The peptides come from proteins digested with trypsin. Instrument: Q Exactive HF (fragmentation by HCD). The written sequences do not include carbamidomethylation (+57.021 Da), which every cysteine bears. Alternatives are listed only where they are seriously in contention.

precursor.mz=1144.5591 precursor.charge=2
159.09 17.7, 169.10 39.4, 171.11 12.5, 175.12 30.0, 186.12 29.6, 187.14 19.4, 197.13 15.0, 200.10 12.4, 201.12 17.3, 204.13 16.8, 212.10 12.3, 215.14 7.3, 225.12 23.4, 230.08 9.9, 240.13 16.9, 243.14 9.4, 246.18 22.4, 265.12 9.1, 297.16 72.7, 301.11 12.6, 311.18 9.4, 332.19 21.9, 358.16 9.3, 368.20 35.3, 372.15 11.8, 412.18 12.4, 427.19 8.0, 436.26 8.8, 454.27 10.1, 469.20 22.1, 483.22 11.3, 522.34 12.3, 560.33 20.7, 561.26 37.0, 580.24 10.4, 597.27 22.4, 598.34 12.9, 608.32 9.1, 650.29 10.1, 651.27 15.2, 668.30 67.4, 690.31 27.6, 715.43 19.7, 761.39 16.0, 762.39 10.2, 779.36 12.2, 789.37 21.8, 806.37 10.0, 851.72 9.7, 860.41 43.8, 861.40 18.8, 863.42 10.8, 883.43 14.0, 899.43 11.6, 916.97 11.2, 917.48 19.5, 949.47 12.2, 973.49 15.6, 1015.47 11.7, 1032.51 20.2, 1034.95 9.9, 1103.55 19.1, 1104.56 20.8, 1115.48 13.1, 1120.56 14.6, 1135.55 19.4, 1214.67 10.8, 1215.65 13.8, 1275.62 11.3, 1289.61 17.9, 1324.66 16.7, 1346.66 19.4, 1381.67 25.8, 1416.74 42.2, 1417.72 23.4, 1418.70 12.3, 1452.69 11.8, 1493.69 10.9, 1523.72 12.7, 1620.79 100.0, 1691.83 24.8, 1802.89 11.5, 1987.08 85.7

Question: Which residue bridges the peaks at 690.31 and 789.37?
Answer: Delta = 99.06; match: valine (V) (residue mass 99.07).

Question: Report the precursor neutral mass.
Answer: Neutral mass = 2 × (m/z − 1.00728) = 2287.104 Da.

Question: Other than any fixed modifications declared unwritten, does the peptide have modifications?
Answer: No reportable modification.

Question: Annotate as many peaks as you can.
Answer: 186.12 y2-H2O | 200.10 int AAG | 204.13 y2 | 230.08 int GGD | 240.13 int APA | 297.16 int PAQ | 301.11 b4 | 332.19 y4 | 368.20 int PAQA | 412.18 int DPAQ | 469.20 b6 | 561.26 y7 | 580.24 b7-NH3 | 597.27 b7 | 650.29 b8-H2O | 651.27 b8-NH3 | 668.30 b8 | 690.31 y8 | 762.39 y17²⁺ | 789.37 y9 | 860.41 y10 | 973.49 y11 | 1103.55 y12-NH3 | 1104.56 y12-NH3 iso1 | 1120.56 y12 | 1135.55 parent-H2O²⁺ | 1324.66 y14 | 1381.67 y15 | 1452.69 y16 | 1620.79 y18 | 1691.83 y19 | 1802.89 y20-NH3

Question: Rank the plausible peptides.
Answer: GGADPAQAPAAGGFFIAVEGGDGAGK
Confidence: high, 99%

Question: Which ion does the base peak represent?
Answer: It is y18 at m/z 1620.79: the last 18 residues (PAAGGFFIAVEGGDGAGK), charge 1+.

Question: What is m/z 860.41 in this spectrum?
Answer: The annotation at m/z 860.41 is y10, which stands for the last 10 residues (AVEGGDGAGK), charge 1+.